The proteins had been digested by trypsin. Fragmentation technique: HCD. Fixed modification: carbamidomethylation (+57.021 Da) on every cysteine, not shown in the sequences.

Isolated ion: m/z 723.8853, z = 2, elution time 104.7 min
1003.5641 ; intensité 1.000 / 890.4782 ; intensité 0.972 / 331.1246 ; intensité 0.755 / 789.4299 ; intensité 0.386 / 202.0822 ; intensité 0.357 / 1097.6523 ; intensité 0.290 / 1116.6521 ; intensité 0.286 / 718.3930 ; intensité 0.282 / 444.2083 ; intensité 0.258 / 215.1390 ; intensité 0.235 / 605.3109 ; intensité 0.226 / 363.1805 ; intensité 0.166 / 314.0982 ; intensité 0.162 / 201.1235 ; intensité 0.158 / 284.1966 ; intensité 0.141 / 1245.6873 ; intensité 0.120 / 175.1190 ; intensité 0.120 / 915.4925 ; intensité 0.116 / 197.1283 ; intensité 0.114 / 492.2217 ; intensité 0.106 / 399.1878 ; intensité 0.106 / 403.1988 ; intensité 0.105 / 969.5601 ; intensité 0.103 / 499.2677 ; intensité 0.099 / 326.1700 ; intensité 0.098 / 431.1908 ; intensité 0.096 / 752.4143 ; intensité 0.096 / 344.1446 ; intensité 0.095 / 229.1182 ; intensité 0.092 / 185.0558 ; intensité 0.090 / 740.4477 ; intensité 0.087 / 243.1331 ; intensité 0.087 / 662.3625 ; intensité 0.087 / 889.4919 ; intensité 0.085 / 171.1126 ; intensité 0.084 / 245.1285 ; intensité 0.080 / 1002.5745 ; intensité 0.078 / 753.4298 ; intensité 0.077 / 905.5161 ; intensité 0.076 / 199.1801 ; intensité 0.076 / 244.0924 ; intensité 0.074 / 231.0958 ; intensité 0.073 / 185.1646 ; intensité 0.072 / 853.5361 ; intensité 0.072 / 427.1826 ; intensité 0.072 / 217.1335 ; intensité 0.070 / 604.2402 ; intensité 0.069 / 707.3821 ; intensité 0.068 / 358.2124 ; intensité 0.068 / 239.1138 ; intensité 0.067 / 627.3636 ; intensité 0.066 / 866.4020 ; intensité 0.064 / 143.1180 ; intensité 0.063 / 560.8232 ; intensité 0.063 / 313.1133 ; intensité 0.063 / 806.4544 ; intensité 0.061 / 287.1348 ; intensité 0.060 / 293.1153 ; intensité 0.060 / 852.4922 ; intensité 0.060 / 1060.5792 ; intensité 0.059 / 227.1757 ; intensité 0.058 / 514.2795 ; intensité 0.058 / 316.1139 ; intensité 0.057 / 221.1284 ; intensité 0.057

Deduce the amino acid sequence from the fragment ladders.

Precursor at m/z 723.8853 and 2+, hence neutral mass 1445.756 Da.

y-ion series, C-terminus onward, starting at 19.018 (water plus a proton):
y1 175.1190: +156.1012 = R
y3 363.1805: +188.0615 = maybe G + M, or S + T; order not shown
y4 492.2217: +129.0412 = a mass that would fit E
y5 605.3109: +113.0892 = L/I
y6 718.3930: +113.0821 = L/I
y7 789.4299: +71.0369 = A
y8 890.4782: +101.0483 = T
y9 1003.5641: +113.0859 = L/I
y10 1116.6521: +113.0880 = L/I
y11 1245.6873: +129.0352 = E
The whole peptide (MH+) lies 201.08 above the last y ion, matching maybe N + S; order not shown

b series, read from the N-terminus, starting from a proton (1.007):
b2 202.0822: +201.0749 = maybe N + S; order not shown
b3 331.1246: +129.0424 = E
b4 444.2083: +113.0837 = L/I

These steps get as far as [201.0749 Da]ELLTALL[129.0412 Da][188.0615 Da]R, leaving the gaps open. Any L could be I.

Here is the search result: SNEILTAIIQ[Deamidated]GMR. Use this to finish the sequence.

201.0749 = SN (calculated 201.075)
129.0412 = Q[Deamidated] (calculated 129.043)
188.0615 = GM (calculated 188.062)
Peptide mass: 1445.755 Da (calculated).

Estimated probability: 99%
Interpreted peaks:
* 175.1190 = y1+
* 363.1805 = y3+
* 492.2217 = y4+
* 605.3109 = y5+
* 718.3930 = y6+
* 789.4299 = y7+
* 890.4782 = y8+
* 1003.5641 = y9+
* 1116.6521 = y10+
* 1245.6873 = y11+
* 202.0822 = b2+
* 331.1246 = b3+
* 444.2083 = b4+
* 185.0558 = b2-NH3+
* 313.1133 = b3-H2O+
* 314.0982 = b3-NH3+
* 427.1826 = b4-NH3+
* 197.1283 = int LT-H2O
* 199.1801 = int IL-CO
* 215.1390 = int LT
* 227.1757 = int IL
* 243.1331 = int EI
* 244.0924 = int NE